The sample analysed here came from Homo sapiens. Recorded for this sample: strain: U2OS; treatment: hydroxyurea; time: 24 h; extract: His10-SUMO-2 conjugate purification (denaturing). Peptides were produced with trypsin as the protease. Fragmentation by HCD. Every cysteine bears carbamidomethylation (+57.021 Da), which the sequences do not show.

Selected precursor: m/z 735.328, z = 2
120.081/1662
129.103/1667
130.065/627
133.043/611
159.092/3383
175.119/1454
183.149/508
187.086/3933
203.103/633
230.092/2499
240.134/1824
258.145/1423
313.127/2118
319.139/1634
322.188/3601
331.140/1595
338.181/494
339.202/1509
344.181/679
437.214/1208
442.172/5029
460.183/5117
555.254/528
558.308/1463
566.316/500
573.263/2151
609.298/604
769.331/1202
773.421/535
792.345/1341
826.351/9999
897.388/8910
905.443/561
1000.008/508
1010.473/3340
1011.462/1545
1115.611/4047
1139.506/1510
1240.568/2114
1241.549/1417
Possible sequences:
1) [+43.0058]-WTELAGCTADFR [almost certain, 99%]
Modifications: carbamylation on the N-terminus
Calculated mass: 1468.6405 Da
Share of listed intensity explained: 69%
Cleavages seen: 10 of 11
Taxon: Homo sapiens
Order taken from the database: T8-A9
Assignments: y7 = 826.351, y8 = 897.388, b3 = 460.183, b3-H2O = 442.172, y2 = 322.188, imm. W = 159.092, y9 = 1010.473, b1 = 230.092, b4 = 573.263, b2-H2O = 313.127, y11 = 1240.568, imm. F = 120.081, b2 = 331.140, y10 = 1139.506, y1 = 175.119, y3 = 437.214, y6 = 769.331, int. TEL = 344.181, imm. C(cam) = 133.043, y5 = 609.298, b4-H2O = 555.254